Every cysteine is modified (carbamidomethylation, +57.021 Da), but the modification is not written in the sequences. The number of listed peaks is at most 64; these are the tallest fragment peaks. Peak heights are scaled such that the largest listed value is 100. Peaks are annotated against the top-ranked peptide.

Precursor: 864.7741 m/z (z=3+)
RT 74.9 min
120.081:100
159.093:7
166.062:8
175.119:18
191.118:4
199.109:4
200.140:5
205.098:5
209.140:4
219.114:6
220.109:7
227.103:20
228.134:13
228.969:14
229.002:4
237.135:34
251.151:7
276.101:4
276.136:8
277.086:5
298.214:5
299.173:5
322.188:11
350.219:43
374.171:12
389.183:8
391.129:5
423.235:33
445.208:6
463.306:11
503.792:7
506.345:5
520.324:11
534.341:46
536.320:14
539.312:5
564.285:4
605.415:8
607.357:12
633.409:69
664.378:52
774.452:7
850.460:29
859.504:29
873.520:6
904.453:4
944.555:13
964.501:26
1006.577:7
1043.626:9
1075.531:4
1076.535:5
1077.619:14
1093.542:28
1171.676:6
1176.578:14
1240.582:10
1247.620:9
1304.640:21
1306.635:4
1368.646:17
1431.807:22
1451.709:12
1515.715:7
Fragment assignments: y1 +R 175.119; y2 +F 322.188; y3 +T 423.235; y4 +I 536.320; y5 +A 607.357; y6 +G 664.378; y7 +W 850.460; y8 +N 964.501; y9 +E 1093.542; y10 +M[Oxidation] 1240.582; y12 +GA 1368.646; y13 +F 1515.715; b2 +VH 237.135; b3 +L 350.219; b4 +I 463.306; b5 +A 534.341; b6 +V 633.409; b8 +PE 859.504; b9 +F 1006.577; b9^2 503.792; b10 +A 1077.619; b10^2 539.312; y9-H2O 1075.531; y10-CH4SO 1176.578; y11-CH4SO 1247.620; y12-CH4SO 1304.640; y13-CH4SO 1451.709; a2 209.140; a5 506.345; a6 605.415; int(FA-CO) 191.118; int(PE-CO) 199.109; int(FG) 205.098; int(FA) 219.114; int(PE) 227.103; int(HL) 251.151; int(GAM[Oxidation]) 276.101; int(AFG) 276.136; int(M[Oxidation]E) 277.086; int(LIA) 298.214; int(PEF) 374.171; int(M[Oxidation]EN) 391.129; int(PEFA) 445.208; immonium F 120.081; immonium W 159.093; y9-H2O+i 1076.535
Hits:
1. VHLIAVPEFAFGAM[Oxidation]ENWGAITFR | 0.99
Mods: oxidation on M14
Chemical formula: C122H178N30O31S
Calculated monoisotopic mass: 2591.2995 Da
Precursor mass error: +0.4 ppm
Explained intensity: 84%
Bonds covered: 19 of 22
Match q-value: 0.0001
Measured neutral mass: 2591.300 Da

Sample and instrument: Proteins were subjected to digestion with trypsin. Instrument = Orbitrap Exploris 480; fragmentation = HCD.